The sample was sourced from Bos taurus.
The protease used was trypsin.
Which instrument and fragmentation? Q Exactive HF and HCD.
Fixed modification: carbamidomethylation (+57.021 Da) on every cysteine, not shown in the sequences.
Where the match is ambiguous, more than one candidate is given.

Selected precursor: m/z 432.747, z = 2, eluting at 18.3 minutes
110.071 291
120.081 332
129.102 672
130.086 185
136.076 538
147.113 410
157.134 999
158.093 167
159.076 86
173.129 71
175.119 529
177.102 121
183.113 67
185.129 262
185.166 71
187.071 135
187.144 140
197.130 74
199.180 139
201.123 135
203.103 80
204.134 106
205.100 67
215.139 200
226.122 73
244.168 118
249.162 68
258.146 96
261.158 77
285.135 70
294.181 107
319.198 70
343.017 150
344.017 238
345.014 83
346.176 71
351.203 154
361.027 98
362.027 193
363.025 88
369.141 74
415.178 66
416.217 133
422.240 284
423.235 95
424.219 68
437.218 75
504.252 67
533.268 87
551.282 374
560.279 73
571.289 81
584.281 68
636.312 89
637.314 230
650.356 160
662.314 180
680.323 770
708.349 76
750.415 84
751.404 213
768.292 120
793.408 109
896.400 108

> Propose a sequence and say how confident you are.
ITVTMTAK, probability 99%

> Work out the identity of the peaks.
m/z 129.102: y1-H2O
m/z 130.086: y1-NH3
m/z 147.113: y1
m/z 187.144: a2
m/z 197.130: b2-H2O
m/z 201.123: y2-NH3
m/z 215.139: b2
m/z 319.198: y3
m/z 551.282: y5
m/z 650.356: y6
m/z 751.404: y7

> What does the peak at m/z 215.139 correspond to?
Peak at m/z 215.139, assigned b2: the first 2 residues (IT), charge 1+.

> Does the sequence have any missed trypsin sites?
Zero missed sites.

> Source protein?
Profilin-1 (PFN1, P02584), residues 101 to 108; it is shared, with other genes numbering 1.